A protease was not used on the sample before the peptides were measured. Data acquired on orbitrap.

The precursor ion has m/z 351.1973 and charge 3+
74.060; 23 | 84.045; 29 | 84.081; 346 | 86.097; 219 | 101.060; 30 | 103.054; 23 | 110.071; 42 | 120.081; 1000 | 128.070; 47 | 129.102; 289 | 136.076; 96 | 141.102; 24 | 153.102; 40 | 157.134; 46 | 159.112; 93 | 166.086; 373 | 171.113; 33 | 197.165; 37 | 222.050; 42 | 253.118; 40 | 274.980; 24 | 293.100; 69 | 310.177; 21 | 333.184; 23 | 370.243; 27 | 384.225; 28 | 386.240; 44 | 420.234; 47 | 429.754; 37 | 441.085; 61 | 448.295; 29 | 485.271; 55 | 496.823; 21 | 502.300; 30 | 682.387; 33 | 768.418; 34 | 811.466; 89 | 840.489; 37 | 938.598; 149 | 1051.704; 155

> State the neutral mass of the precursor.
The expression (m/z − 1.00728) × 3 evaluates to 1050.570 Da.

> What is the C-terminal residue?
Phenylalanine, i.e. F.

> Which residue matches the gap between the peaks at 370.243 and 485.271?
A difference of 115.028 is observed; it matches aspartate (D), residue mass 115.027.

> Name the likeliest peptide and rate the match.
{"KIQDKSVSF": "98%"}

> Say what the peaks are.
84.045  imm(Q-NH3)
84.081  imm(K-NH3)
86.097  imm(L/I)
120.081  imm(F)
166.086  y1
253.118  y2
370.243  b3
485.271  b4
682.387  b6-H2O

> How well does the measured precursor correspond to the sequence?
Error in ppm: -0.8 (calculated m/z 351.1976).

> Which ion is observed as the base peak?
The peak at m/z 120.081 is assigned to imm(F), which represents the immonium ion of phenylalanine.